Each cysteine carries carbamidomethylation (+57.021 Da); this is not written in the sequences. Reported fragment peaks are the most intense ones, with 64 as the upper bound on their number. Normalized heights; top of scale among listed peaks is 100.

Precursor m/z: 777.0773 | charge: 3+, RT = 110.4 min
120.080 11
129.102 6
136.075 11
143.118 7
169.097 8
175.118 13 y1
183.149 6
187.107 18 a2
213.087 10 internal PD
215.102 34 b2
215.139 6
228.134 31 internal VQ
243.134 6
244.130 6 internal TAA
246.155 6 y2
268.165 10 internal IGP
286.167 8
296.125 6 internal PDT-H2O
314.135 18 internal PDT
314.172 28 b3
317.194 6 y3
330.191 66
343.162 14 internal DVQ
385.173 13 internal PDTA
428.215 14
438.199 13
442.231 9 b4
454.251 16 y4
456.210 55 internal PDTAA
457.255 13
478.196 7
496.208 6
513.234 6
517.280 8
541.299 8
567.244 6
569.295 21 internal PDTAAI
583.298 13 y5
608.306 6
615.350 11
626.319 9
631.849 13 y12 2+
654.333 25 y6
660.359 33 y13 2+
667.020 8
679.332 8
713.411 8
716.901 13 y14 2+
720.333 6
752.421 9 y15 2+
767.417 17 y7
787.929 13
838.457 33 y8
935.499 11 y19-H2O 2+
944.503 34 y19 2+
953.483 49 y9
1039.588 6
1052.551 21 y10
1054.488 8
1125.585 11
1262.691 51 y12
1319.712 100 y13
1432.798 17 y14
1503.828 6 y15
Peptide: VDVQPDTAAIGPLVDALAEHAAR, probability 99%
Mods: none
Precursor mass error: +1.2 ppm
Share of listed intensity explained: 71%
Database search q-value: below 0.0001
Protein's organism: Mycobacterium tuberculosis
Stretches of unproven order: V1-D2, P5-A8, P12-L13

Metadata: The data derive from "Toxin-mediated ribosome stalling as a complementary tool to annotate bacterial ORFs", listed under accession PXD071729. Species sampled: Mycobacterium tuberculosis H37Rv. The proteins were cleaved with trypsin. Source instrument: Orbitrap Eclipse.